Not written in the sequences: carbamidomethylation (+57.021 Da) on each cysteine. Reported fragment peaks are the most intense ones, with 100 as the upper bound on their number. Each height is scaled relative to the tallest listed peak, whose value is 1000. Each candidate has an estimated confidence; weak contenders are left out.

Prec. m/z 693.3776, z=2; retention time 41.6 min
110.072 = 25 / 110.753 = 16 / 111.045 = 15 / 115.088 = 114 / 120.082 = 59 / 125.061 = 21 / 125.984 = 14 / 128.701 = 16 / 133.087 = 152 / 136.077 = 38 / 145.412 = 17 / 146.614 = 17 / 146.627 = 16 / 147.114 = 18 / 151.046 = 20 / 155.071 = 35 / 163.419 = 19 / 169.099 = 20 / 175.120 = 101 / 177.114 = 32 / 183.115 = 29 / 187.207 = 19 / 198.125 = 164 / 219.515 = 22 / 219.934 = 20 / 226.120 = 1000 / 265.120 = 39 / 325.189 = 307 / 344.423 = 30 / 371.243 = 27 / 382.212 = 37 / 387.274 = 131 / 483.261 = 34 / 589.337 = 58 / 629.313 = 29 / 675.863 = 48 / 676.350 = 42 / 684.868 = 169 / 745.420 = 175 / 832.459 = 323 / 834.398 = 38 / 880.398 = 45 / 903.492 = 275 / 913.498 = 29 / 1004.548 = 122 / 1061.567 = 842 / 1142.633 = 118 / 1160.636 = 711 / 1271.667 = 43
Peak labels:
175.120  y1
387.274  y3
589.337  y5
745.420  y7
832.459  y8
903.492  y9
1004.548  y10
1061.567  y11
1160.636  y12
226.120  b2
325.189  b3
382.212  b4
483.261  b5
1142.633  y12-H2O
1271.667  y13-NH3
198.125  a2
684.868  p-NH3++
Sequences that fit:
1. PQVGTASGVSDVLR | 0.99
Formula: C58H100N18O21
Calculated monoisotopic mass: 1384.7310 Da
Mass error: +6.9 ppm

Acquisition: Biological source: Homo sapiens. The method of fragmentation was HCD.